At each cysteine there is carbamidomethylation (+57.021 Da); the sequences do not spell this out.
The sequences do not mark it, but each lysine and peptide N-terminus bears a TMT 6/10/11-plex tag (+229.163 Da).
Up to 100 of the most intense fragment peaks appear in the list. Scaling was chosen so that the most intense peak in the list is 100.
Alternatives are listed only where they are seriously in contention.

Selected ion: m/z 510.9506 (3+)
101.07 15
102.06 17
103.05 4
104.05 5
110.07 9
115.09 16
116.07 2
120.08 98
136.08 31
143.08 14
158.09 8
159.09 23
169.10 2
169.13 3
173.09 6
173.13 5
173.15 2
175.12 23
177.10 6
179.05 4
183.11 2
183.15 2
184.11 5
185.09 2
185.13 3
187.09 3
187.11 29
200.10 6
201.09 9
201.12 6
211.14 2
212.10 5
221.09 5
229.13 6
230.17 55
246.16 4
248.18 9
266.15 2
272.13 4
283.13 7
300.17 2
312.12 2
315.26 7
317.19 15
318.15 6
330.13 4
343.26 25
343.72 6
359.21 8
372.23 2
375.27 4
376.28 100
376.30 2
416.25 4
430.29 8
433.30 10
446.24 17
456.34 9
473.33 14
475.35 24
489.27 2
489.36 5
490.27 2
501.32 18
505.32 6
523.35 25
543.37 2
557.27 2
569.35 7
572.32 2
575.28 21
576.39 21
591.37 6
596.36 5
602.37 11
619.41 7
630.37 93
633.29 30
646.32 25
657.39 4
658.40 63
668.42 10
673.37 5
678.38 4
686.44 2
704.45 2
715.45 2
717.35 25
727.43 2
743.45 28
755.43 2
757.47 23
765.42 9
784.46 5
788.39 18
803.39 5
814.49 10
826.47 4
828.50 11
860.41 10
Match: ISAEIAAAEEAAR
Confidence: 0.99
Monoisotopic mass: 1529.8252 Da
Precursor error: +3.1 ppm
Cleavages seen: 12 of 12
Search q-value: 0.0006
From protein: SWI/SNF-related matrix-associated actin-dependent regulator of chromatin subfamily E member 1 (smarce1, A0A669BJH3)
Species: Oreochromis niloticus
Observed mass: 1529.830 Da
Residues the ladder does not order: none
Fragment ions:
y1 175.12
y2 246.16
y3 317.19
y4 446.24
y5 575.28
y6 646.32
y7 717.35
y8 788.39
b1 343.26
b2 430.29
b3 501.32
b4 630.37
b5 743.45
b6 814.49
y1-NH3 158.09
y2-NH3 229.13
y3-NH3 300.17
y5-H2O 557.27
a1 315.26
a3 473.33
a4 602.37
a5 715.45
int(AAE) 272.13
int(AEE-H2O) 312.12
int(AEE) 330.13
E immonium 102.06
tag ion 230.17

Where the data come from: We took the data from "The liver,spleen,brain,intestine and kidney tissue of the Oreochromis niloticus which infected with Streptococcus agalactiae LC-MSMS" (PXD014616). Organism(s): Oreochromis niloticus niloticus. Sample conditions: fraction: 5. Digested with trypsin. The instrument was Q Exactive, and the fragmentation method was HCD.